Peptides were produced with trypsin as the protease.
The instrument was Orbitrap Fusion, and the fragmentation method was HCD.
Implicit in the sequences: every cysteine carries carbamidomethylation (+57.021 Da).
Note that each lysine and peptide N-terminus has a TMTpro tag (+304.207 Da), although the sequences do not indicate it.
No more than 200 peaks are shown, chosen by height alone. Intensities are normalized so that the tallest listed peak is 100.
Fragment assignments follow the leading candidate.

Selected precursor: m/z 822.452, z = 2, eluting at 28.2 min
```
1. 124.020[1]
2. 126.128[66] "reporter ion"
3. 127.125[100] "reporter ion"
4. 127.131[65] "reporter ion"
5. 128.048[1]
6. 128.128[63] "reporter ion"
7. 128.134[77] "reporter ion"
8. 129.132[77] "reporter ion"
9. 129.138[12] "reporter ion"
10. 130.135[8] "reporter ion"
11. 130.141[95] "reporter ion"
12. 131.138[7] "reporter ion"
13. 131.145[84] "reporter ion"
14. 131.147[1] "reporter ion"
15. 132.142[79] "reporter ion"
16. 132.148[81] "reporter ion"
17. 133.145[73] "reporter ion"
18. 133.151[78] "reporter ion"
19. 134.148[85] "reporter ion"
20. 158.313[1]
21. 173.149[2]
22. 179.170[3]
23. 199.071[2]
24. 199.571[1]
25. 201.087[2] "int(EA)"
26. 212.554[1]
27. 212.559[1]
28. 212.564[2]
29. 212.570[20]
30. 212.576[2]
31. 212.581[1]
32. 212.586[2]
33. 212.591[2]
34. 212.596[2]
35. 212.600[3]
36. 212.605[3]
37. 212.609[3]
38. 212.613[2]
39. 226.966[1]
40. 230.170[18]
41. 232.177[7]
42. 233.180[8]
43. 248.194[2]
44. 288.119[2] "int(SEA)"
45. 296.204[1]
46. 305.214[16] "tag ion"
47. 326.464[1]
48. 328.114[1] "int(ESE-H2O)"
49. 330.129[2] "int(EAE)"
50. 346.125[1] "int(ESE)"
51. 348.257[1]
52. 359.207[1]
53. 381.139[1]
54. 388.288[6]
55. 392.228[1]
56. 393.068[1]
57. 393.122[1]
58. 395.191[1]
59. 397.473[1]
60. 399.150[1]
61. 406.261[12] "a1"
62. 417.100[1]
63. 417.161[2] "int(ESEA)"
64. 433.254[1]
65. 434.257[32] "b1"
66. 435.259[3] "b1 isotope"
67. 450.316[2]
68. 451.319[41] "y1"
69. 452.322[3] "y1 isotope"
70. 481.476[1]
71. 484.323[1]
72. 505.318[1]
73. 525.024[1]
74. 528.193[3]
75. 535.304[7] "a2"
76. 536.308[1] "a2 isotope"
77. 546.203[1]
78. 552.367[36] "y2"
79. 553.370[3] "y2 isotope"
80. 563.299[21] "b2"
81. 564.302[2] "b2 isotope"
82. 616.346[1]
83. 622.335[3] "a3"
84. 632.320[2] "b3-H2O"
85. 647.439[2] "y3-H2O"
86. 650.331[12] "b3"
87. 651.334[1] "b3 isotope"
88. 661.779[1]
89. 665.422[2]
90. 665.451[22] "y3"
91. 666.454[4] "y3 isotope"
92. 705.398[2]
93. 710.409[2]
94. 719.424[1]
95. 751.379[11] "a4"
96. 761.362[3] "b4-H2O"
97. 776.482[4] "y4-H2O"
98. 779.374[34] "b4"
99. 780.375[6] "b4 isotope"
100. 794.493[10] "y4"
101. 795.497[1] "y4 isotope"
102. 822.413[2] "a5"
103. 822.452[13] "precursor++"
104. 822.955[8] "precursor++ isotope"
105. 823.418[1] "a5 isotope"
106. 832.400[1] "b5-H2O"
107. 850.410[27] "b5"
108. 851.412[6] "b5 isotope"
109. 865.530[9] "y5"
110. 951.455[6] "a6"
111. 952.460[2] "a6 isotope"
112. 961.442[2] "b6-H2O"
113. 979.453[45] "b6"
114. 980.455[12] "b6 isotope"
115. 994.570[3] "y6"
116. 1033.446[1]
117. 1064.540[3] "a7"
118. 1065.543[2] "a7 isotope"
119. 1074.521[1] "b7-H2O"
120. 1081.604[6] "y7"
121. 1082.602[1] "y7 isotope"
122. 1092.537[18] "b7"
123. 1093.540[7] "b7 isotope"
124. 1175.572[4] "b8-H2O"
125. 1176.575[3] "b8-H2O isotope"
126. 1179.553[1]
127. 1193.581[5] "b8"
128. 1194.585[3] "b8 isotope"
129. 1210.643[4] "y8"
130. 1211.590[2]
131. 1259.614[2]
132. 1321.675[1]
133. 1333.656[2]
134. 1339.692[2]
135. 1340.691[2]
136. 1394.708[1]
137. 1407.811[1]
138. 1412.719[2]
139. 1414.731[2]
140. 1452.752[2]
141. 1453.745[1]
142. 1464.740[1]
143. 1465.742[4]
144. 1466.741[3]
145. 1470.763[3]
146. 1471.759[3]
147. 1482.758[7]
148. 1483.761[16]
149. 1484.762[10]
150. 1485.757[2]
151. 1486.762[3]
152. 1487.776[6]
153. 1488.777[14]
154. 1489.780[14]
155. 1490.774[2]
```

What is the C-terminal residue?
Lysine [K].

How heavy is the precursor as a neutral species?
1642.889 Da, found by subtracting 1.00728 from the m/z and multiplying the difference by 2.

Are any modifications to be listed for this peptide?
No.

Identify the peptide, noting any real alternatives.
#1 EESEAELTK [0.99]